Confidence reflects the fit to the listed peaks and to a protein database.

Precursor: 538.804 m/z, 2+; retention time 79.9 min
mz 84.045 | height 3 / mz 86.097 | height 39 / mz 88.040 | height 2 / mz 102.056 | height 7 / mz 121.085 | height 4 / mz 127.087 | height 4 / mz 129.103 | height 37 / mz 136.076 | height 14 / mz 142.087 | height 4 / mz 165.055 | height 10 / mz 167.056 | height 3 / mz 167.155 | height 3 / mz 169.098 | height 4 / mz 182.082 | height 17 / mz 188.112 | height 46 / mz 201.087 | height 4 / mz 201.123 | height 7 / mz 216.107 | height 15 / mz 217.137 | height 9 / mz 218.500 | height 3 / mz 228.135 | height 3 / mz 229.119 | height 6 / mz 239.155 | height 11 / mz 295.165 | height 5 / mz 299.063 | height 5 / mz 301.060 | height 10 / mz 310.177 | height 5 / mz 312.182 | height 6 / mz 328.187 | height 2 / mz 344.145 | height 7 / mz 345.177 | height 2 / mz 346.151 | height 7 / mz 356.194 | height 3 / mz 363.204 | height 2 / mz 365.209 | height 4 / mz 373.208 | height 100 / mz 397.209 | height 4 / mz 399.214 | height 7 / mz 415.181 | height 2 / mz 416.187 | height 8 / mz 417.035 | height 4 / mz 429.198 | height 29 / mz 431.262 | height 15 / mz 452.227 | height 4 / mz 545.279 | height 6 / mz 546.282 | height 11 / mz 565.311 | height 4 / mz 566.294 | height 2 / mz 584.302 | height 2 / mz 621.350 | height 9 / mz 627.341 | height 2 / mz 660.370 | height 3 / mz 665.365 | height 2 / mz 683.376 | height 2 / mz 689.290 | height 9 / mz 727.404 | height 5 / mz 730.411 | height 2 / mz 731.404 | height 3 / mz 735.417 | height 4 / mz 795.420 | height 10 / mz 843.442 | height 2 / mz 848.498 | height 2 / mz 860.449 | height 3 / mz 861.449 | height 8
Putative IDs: {"EVVQQVVLY": "99%"}
Modified residues: none
Chemical formula: C50H81N11O15
Theoretical neutral mass: 1075.5914 Da
Explained intensity: 21%
Bond coverage: 6 of 8
From protein: Ferry endosomal RAB5 effector complex subunit 3 (FERRY3, Q9NQ89)
Residues: 366-374
Protein's organism: Homo sapiens
Neutral mass: 1075.593 Da
Annotated peaks:
86.10 Imm-L/I
182.08 y1
136.08 Imm-Y
201.12 a2
102.06 a1
229.12 b2
295.17 y2
310.18 b3-H2O
356.19 int(VQQ)
84.05 Imm-E-H2O
584.30 b5
683.38 b6
665.37 b6-H2O
566.29 b5-H2O
328.19 b3
848.50 y7

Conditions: Organism of origin: Homo sapiens. Sample conditions: extract: MHC class I immunoprecipitated peptides. These peptides were analyzed without prior protease digestion. The measurements were made on orbitrap.